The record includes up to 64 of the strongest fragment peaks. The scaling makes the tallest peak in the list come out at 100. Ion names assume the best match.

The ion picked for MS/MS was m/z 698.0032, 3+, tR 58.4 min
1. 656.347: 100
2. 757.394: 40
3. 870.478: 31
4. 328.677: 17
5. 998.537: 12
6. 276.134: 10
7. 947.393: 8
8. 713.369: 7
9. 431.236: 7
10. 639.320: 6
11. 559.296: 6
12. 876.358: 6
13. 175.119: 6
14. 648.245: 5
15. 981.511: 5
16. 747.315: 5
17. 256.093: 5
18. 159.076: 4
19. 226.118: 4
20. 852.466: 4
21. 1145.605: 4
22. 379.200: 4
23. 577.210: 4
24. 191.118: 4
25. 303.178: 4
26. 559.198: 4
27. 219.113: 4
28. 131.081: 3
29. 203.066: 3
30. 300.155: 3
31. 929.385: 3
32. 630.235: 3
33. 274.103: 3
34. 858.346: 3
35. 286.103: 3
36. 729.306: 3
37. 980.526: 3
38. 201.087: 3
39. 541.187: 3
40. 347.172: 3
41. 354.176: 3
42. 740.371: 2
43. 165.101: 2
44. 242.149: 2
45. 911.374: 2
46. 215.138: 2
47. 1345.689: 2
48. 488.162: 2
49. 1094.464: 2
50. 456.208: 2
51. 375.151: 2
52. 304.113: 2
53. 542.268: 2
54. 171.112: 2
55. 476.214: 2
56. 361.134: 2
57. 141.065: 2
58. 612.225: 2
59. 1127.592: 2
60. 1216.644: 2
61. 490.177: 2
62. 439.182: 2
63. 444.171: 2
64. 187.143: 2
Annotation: a2 131.08, b2-18 141.07, b2 159.08, int(AV) 171.11, y1 175.12, int(LT-28) 187.14, int(AF-28) 191.12, int(EA) 201.09, int(SD) 203.07, int(LT) 215.14, int(AF) 219.11, int(PQ) 226.12, int(QL) 242.15, b3-18 256.09, b3 274.10, int(FQ) 276.13, int(DST-18) 286.10, int(AVE) 300.16, y2 303.18, int(DST) 304.11, y5^2+ 328.68, int(AFQ) 347.17, int(PQQ) 354.18, b4 361.13, int(STDA) 375.15, y6^2+ 379.20, y3 431.24, b5-18 444.17, int(EAFQ) 476.21, y4-17 542.27, b6-18 559.20, y4 559.30, b6 577.21, b7-18 630.24, y5-17 639.32, b7 648.25, y5 656.35, b8-18 729.31, y6-17 740.37, b8 747.32, y6 757.39, y7-18 852.47, b9-18 858.35, y7 870.48, b9 876.36, b10-18 929.39, b10 947.39, y8-18 980.53, y8-17 981.51, y8 998.54, b11 1094.46, y9-18 1127.59, y9 1145.61, y10 1216.64, y11 1345.69
Call: ASDSTDAVEAFQLTPQQQR (99%)
Modified residues: none | Intensity explained: 94% | Organism: Mus musculus | Observed mass: 2090.988 Da | Residues the ladder does not order: A1-S2, T5-D6

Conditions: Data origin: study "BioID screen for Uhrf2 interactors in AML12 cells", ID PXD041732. Organism(s): Mus musculus. Sample details: strain: AML12; material: hepatocyte cell line cells; genotype: doxycycline-inducible Uhrf2-BioID; treatment: doxycycline + MG-132; dose: doxycycline 10 ug/ml, MG-132 5 uM; medium: DMEM, 10% FBS, 1% penicillin/streptomycin, 50 uM biotin; extract: streptavidin pull-down of biotinylated proteins. Peptides were generated by digestion with trypsin. Run on Q Exactive HF.